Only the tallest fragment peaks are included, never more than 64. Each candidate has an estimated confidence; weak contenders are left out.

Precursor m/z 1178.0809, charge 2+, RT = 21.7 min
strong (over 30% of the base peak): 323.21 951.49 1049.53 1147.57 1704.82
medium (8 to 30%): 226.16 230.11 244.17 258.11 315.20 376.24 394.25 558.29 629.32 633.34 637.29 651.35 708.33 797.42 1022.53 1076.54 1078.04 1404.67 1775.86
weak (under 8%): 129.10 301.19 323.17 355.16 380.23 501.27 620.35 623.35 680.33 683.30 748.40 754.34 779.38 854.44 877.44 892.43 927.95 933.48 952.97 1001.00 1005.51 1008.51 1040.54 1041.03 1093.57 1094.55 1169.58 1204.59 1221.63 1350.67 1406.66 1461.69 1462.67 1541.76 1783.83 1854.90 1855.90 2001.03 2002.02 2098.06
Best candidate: (cam)-AEPPKAPEQEQAAPGPAAGGEAPK
Estimated probability: 0.65
Also possible: AE(cam)PPKAPEQEQAAPGPAAGGEAPK (0.10); another sequence or form (0.25)
The doubt is over which residue is modified.
Fragment matches (top candidate):
  244.17 y2
  315.20 y3
  501.27 y5
  558.29 y6
  629.32 y7
  797.42 y9
  854.44 y10
  951.49 y11
  1022.53 y12
  1093.57 y13
  1221.63 y14
  1350.67 y15
  1704.82 y18
  1775.86 y19
  1001.00 y21²⁺
  2098.06 y22
  1049.53 y22²⁺
  258.11 b2
  355.16 b3
  651.35 b6
  748.40 b7
  877.44 b8
  1005.51 b9
  1404.67 b13
  1854.90 b19
  927.95 b19²⁺
  226.16 y2-H2O
  933.48 y11-H2O
  1076.54 y13-NH3
  1204.59 y14-NH3
  1461.69 y16-NH3
  1041.03 y22-NH3²⁺
  633.34 b6-H2O
  230.11 a2
  623.35 a6
  1169.58 parent-NH3²⁺
  323.17 APGP internal
  323.21 PPK internal
  394.25 PPKA internal
  620.35 PPKAPE internal
  683.30 PEQEQA internal
  1855.90 b19 13C

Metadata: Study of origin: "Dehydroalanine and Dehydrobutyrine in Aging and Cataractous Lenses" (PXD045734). Derived from Homo sapiens. Experimental condition: material: lens fiber cells; extract: urea-insoluble fraction. The digest was prepared with trypsin. The mass spectrometer used was Q Exactive, with HCD as the fragmentation method.